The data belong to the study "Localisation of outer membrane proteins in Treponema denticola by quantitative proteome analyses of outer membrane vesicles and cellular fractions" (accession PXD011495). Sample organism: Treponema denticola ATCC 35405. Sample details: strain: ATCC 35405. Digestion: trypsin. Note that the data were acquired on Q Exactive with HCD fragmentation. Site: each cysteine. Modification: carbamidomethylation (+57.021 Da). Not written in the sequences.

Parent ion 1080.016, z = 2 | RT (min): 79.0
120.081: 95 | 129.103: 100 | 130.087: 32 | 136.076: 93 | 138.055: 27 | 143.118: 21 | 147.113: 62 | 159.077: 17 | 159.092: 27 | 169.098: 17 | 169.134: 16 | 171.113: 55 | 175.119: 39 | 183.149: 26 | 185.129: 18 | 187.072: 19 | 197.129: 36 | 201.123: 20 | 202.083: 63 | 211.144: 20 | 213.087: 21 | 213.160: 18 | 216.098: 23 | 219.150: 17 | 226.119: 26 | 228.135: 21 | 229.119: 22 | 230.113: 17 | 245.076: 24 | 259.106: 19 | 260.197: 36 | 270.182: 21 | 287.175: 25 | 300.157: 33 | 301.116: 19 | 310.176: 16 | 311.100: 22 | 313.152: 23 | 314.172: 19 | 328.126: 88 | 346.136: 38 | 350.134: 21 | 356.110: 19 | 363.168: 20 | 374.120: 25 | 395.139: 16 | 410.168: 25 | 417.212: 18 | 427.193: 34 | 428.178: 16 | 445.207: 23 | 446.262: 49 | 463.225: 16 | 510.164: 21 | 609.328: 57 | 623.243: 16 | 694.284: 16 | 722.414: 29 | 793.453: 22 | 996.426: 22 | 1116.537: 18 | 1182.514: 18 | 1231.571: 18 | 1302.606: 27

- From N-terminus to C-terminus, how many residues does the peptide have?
  Length: 20 residues.

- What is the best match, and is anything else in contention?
  1. NSGSVLADLADCYALYGEIK 99%

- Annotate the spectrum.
  y1 147.11, y2 260.20, y4 446.26, y5 609.33, y6 722.41, y7 793.45, y9 1116.54, y10 1231.57, y11 1302.61, b2 202.08, b3 259.11, b4 346.14, b5 445.21, y1-H2O 129.10, y1-NH3 130.09, b4-H2O 328.13, b5-H2O 427.19, b5-NH3 428.18, a5 417.21, internal-LAD 300.16, internal-YGE 350.13, internal-CYA 395.14, internal-ADCY 510.16, imm Y 136.08

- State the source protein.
  TPR domain protein (TDE_2696, Q73J80), residues 154 to 173.

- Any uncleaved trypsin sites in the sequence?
  Zero.